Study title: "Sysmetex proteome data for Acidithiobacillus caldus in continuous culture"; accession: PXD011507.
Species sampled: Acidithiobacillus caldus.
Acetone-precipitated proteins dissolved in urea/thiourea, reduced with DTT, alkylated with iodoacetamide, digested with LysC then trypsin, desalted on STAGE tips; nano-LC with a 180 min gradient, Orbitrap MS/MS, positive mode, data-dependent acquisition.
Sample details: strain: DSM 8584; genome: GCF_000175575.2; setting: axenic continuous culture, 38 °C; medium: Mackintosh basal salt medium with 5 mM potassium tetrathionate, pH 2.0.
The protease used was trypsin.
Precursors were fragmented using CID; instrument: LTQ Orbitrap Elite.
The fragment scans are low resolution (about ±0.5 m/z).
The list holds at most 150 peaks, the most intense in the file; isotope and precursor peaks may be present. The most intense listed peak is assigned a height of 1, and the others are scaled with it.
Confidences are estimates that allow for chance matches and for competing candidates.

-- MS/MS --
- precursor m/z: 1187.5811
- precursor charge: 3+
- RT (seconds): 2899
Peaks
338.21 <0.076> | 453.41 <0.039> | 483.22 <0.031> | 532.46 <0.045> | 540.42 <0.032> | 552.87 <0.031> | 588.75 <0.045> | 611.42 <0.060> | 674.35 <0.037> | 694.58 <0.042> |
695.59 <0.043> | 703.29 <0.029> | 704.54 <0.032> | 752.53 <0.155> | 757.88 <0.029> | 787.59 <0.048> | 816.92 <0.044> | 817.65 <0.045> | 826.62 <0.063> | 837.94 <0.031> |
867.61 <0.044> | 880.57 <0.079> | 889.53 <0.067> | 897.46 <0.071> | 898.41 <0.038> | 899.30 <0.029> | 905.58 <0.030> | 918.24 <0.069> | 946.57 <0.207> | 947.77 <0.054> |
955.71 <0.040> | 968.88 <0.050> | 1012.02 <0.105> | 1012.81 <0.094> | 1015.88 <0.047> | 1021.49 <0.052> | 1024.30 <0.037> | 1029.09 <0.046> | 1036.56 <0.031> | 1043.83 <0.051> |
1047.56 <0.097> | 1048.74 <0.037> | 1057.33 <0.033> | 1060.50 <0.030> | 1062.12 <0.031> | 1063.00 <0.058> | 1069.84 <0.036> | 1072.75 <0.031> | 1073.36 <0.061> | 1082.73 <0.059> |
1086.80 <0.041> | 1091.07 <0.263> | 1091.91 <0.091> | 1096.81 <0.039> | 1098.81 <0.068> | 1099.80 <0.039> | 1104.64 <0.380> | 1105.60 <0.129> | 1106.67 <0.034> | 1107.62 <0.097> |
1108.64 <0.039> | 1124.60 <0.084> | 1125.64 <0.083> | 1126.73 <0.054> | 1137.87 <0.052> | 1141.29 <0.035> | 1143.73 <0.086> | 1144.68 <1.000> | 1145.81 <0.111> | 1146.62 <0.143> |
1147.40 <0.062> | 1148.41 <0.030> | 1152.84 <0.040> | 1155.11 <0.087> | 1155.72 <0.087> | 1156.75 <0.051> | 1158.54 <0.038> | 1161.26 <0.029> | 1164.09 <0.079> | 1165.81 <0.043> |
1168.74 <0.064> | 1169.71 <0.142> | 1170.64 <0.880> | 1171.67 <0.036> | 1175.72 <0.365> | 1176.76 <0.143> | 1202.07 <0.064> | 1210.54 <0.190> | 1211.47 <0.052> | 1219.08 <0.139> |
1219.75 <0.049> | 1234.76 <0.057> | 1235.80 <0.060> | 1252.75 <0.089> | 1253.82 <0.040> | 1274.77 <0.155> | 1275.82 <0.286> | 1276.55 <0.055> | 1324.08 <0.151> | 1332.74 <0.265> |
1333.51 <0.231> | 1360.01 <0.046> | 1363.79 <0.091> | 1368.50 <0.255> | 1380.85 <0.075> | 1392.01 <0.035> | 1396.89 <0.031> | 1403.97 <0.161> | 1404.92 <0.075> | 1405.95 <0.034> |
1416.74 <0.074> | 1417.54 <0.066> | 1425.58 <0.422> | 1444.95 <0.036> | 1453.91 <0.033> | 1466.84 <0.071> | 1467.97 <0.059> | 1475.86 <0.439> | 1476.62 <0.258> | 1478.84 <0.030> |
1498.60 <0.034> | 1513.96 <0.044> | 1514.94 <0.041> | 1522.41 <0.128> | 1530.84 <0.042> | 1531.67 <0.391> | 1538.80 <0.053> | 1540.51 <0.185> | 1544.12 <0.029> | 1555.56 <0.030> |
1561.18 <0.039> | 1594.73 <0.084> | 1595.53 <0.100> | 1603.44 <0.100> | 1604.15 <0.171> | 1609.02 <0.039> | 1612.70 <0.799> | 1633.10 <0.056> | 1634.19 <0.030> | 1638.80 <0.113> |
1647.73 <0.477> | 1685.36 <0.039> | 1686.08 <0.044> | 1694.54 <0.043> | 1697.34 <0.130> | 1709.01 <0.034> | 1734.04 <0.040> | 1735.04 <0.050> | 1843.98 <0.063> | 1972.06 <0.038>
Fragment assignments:
338.21 → y2
453.41 → y3
752.53 → y5
889.53 → y6
946.57 → y7
1047.56 → y8
1104.64 → y9
1175.72 → y10
1274.77 → y11
1403.97 → y12
1531.67 → y13
1734.04 → y15
918.24 → y16++
1012.02 → y18++
1091.07 → y20++
1155.11 → y21++
1219.08 → y22++
1275.82 → y23++
1332.74 → y24++
1368.50 → y25++
1425.58 → y26++
1475.86 → y27++
1604.15 → y29++
1647.73 → y30++
611.42 → b6
826.62 → b8
1124.60 → b11
1252.75 → b12
1380.85 → b13
1538.80 → b15
1612.70 → b31++
880.57 → b9-NH3
1107.62 → b11-NH3
1234.76 → b12-H2O
1363.79 → b13-NH3
1603.44 → b31-H2O++
1048.74 → y8 M+1
1105.60 → y9 M+1
1108.64 → b11-NH3 M+1
1176.76 → y10 M+1
1253.82 → b12 M+1
1404.92 → y12 M+1
1735.04 → y15 M+1
Putative peptide: APVSQQTNANLQQGTSTTTTQEVAGTGHWIDYR
P(correct): 99%
Next best: none
Molecular formula: C150H234N46O55; Monoisotopic mass: 3559.6928 Da; Matched intensity: 47%; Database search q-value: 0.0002; Protein match: Conjugal transfer protein TraT (BAE27_11860, A0A1E7YWM8); Residues: 183-215; Observed mass: 3559.721 Da; Order not shown by the fragments: A1-V3, G14-T15, S16-T17, W29-I30, Y32-R33